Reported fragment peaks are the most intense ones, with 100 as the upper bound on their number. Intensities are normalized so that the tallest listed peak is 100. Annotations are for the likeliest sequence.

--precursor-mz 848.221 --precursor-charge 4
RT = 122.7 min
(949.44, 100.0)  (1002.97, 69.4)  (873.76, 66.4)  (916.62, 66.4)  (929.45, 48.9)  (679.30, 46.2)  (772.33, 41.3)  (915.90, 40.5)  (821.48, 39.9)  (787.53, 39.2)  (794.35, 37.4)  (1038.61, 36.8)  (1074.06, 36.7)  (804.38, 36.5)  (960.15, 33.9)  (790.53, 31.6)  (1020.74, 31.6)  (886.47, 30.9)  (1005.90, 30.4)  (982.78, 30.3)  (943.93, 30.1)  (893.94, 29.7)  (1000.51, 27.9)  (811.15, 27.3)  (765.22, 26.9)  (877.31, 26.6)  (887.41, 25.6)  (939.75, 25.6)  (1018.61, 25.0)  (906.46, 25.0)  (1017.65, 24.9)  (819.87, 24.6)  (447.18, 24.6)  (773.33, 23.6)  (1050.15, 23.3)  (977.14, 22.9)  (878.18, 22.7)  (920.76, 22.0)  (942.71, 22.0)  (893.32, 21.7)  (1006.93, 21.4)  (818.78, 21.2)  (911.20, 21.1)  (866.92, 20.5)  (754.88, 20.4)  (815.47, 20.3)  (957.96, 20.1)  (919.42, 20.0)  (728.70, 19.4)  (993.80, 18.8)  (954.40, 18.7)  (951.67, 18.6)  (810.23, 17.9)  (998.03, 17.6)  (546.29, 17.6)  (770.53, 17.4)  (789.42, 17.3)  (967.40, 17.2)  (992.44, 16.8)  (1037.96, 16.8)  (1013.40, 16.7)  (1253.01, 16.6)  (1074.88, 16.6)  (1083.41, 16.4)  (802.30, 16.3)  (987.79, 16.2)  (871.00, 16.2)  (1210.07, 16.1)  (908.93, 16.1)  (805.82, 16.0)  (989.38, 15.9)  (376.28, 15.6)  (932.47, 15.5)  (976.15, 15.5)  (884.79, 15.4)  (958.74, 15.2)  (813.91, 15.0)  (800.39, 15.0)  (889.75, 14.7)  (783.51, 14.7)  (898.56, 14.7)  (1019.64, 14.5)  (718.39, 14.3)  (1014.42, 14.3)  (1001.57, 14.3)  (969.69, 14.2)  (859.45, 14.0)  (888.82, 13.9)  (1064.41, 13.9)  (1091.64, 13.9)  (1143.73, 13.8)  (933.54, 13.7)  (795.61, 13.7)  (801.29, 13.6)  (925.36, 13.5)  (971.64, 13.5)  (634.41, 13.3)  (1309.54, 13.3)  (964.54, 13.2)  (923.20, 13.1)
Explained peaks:
772.33 y7
893.32 y16²⁺
929.45 y17²⁺ +A
1002.97 y18²⁺ +F
1037.96 y19²⁺ +A
1074.06 y20²⁺ +A
1005.90 y29³⁺
447.18 b4
886.47 b8
866.92 b17²⁺
960.15 b19²⁺ +DA
1017.65 b20²⁺ +D
1253.01 b24²⁺ or y24²⁺
1309.54 b25²⁺ or y25²⁺
Putative peptide: DEMAVVKLSTGIAAFAKDADTLRTILKAKLEA
Chance of being right: 99%
Mods: none; Formula: C150H257N39O47S; Explained intensity: 18%; Bond coverage: 12 of 31; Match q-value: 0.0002; From protein: Transaldolase (tal1, O42700); Protein positions: 291-322; Species: Schizosaccharomyces pombe; Residues the ladder does not order: D1-M3, V5-L8, S9-I12, D18-A19, T21-I25, L26-A32

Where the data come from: Sample: Schizosaccharomyces pombe OY26. Conditions of this sample: strain: oy26; material: whole cell lysate; extract: in-gel digest with AspN. Digestion protease: Asp-N. MS instrument: LTQ Orbitrap Elite | fragmentation: CID. Expect fragment mass errors of up to 0.5 m/z.